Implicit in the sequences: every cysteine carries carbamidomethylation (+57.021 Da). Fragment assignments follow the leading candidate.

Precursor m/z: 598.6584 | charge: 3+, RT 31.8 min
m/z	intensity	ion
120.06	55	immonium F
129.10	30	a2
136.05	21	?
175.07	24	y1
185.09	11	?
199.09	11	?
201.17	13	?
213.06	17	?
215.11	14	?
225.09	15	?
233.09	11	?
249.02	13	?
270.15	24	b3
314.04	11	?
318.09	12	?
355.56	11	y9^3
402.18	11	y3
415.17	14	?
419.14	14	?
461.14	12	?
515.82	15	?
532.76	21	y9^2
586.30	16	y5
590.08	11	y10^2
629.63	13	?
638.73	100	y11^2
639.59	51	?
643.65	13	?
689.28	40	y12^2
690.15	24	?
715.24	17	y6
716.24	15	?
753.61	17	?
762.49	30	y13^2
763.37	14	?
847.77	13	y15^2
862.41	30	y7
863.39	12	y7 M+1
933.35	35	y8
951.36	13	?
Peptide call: VGLFTPDMAFEAIVKR (0.99)
PTMs: none
Monoisotopic mass: 1792.9546 Da
Precursor mass error: -0.7 ppm
Intensity explained: 57%
Cleavages seen: 12 of 15
Organism: Drosophila melanogaster
Order not fixed by the main ion series: G2-L3, A12-I13, V14-K15

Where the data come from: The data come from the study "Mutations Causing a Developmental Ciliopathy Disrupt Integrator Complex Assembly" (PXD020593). Species in the dataset: Drosophila melanogaster and Homo sapiens. Enzyme: trypsin. Tandem mass spectra were obtained on Orbitrap Fusion. The fragment scans are low resolution (about ±0.5 m/z).